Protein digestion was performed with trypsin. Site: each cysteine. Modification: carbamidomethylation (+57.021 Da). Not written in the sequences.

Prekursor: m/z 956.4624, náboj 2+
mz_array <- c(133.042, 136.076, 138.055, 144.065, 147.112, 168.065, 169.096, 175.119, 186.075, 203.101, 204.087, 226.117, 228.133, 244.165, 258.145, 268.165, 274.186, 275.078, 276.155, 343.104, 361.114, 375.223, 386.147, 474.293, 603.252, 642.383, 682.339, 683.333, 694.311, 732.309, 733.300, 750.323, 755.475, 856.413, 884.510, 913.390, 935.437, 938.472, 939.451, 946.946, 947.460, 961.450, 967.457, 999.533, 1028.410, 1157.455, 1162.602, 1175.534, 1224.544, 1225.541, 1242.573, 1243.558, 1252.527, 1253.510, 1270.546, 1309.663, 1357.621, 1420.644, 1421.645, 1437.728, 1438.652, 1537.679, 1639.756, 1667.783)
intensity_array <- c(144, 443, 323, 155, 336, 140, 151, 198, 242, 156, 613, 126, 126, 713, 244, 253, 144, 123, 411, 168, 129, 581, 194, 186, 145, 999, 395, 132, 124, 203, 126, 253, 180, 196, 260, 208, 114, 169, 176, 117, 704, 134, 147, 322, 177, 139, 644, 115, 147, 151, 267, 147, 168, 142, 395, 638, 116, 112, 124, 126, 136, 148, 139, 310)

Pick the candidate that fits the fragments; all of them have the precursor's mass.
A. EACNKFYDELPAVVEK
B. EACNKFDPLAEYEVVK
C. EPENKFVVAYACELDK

The answer is A. The b and y ions that match come to 20 for A, 9 for B and 3 for C.

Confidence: 99%
Assignments:
* 642.383 = y(6)
* 947.460 = parent-H2O++
* 1162.602 = y(10)
* 1309.663 = y(11)
* 375.223 = y(3)
* 136.076 = imm Y
* 276.155 = y(2)
* 1270.546 = b(10)
* 147.112 = y(1)
* 999.533 = y(9)
* 884.510 = y(8)
* 268.165 = PAV internal
* 750.323 = b(6)
* 258.145 = y(2)-H2O
* 913.390 = b(7)
* 732.309 = b(6)-H2O
* 856.413 = y(14)++
* 474.293 = y(4)
* 755.475 = y(7)
* 1028.410 = b(8)
* 343.104 = b(3)-H2O
* 1252.527 = b(10)-H2O
* 169.096 = PA internal
* 1537.679 = b(13)
* 603.252 = b(5)
* 133.042 = imm C(cam)
* 1253.510 = b(10)-NH3
* 1157.455 = b(9)
* 1438.652 = b(12)
* 361.114 = b(3)
* 733.300 = b(6)-NH3
* 1421.645 = b(12)-H2O 13C
* 275.078 = CN internal
* 1420.644 = b(12)-H2O